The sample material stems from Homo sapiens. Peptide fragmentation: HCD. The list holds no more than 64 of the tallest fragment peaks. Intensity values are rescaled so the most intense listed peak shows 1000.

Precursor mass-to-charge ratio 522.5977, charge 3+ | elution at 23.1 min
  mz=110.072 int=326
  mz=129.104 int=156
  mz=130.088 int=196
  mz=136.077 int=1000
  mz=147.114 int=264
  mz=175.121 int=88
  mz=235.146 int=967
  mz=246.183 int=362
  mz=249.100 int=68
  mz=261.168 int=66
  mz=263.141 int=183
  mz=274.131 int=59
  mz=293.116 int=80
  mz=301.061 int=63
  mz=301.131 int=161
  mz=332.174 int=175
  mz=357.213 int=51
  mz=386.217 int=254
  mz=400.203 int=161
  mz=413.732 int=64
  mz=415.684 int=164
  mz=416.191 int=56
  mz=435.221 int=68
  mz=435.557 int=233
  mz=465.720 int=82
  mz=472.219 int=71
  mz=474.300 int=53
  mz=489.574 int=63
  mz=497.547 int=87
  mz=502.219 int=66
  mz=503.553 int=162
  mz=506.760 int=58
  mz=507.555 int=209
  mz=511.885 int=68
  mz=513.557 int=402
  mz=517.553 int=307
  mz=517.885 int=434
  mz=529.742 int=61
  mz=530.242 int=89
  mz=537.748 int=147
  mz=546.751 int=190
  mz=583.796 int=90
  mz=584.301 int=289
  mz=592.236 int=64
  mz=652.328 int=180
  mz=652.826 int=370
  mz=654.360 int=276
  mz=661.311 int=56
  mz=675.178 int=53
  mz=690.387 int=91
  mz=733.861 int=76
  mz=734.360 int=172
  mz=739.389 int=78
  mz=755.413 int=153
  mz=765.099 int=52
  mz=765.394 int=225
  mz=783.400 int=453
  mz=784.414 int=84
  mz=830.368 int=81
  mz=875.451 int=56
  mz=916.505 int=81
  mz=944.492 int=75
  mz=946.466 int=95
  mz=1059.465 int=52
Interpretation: VYHGPHANSEVEVK, 99%
Explained intensity: 46% | Source protein: Carboxypeptidase A4 (CPA4, Q9UI42) | Measured neutral mass: 1564.771 Da | Stretches of unproven order: G4-P5, A7-E10, V11-E12
Peaks accounted for:
136.077: imm. Y
235.146: a2
783.400: precursor++
246.183: y2
110.072: imm. H
147.114: y1
130.088: y1-NH3
546.751: b10++
263.141: b2
652.328: y12++
400.203: b3
129.104: y1-H2O
537.748: b10-H2O++
583.796: y11++
733.861: y13++
435.221: y12+++
489.574: y13+++
506.760: y9++
875.451: y8
474.300: y4
357.213: y3-H2O